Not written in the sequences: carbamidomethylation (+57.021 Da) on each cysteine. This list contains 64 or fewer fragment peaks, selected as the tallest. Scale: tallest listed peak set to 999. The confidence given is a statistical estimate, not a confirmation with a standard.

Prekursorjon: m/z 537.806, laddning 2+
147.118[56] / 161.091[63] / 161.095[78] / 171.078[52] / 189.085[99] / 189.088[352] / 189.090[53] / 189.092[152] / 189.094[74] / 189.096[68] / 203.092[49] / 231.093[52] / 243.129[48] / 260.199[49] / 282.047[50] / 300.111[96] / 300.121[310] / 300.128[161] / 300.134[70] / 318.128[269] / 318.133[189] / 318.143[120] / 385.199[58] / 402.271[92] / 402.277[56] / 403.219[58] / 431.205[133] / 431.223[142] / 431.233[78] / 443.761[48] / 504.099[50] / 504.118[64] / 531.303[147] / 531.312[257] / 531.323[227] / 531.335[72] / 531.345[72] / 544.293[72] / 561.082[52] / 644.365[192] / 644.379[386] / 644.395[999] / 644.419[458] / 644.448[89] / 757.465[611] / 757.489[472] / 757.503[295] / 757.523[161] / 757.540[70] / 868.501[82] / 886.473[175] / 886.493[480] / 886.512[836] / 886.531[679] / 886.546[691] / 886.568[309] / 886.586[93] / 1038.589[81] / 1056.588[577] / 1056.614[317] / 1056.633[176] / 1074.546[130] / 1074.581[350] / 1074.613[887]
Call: STEILEAALK (confidence 0.99)
Modifications: none | Monoisotopic mass: 1073.5968 Da | Backbone bonds with an ion: 6 of 9 | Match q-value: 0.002 | Neutral mass: 1073.597 Da | Order not shown by the fragments: S1-T2, L9-K10
Labelled peaks: 161.09 = a2; 171.08 = b2-H2O; 189.09 = b2; 260.20 = y2; 300.12 = b3-H2O; 318.13 = b3; 402.27 = y4; 443.76 = y8^2+; 531.31 = y5; 544.29 = b5; 644.40 = y6; 757.49 = y7; 868.50 = y8-H2O; 886.53 = y8

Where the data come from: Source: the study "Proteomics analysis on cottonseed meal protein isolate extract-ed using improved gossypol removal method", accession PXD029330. This sample is of Gossypium hirsutum origin. Sample details: material: cottonseed meal protein isolate; treatment: gossypol removal (phosphoric acid in ethanol). Cleavage enzyme: trypsin. The experiment used TripleTOF 6600 as its mass spectrometer.